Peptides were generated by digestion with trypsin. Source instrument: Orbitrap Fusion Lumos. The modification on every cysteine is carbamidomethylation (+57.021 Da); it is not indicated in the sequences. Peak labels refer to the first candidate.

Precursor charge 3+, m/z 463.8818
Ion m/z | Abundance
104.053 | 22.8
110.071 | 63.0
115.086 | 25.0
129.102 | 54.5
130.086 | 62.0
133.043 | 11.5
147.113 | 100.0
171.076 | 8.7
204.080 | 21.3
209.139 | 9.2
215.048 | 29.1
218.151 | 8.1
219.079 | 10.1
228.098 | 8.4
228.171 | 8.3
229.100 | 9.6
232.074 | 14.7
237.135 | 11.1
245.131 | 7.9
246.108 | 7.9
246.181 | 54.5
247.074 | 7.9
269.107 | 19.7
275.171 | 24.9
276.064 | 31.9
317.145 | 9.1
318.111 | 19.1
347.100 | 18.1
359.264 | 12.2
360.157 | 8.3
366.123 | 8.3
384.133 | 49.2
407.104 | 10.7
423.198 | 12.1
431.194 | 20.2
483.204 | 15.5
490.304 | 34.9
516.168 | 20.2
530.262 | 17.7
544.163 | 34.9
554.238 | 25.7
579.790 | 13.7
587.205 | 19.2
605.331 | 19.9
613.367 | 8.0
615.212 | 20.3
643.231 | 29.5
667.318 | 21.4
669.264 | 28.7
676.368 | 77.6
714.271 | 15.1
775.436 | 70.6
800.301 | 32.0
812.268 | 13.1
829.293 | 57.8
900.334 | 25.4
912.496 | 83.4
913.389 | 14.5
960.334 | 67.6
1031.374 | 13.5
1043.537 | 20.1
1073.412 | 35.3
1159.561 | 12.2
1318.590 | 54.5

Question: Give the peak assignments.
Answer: y1 (147.113), y2 (246.181), y3 (359.264), y4 (490.304), y5 (605.331), y6 (676.368), y7 (775.436), y8 (912.496), y9 (1043.537), y10++ (579.790), y11 (1318.590), b2 (232.074), b3 (347.100), b6 (714.271), b8 (900.334), b9 (1031.374), y1-H2O (129.102), y1-NH3 (130.086), y2-H2O (228.171), a2 (204.080), internal HV-CO (209.139), internal DM-CO (219.079), internal HV (237.135), internal ML (245.131), internal DM (247.074), internal MH (269.107), internal CD (276.064), internal ADM (318.111), internal DML (360.157), internal DMH (384.133), internal CDM (407.104), internal HVAD (423.198), internal ADML (431.194), internal DMHV (483.204), internal CDMH (544.163), imm(M) (104.053), imm(H) (110.071), imm(C(cam)) (133.043)

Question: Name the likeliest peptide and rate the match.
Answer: ACDMHVADMLVK
Reliability: very strong

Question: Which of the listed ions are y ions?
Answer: y1, y2, y3, y4, y5, y6, y7, y8, y9, y10 and y11.

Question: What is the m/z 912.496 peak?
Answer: m/z 912.496 represents y8, namely the last 8 residues (HVADMLVK), charge 1+.

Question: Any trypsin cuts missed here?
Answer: No.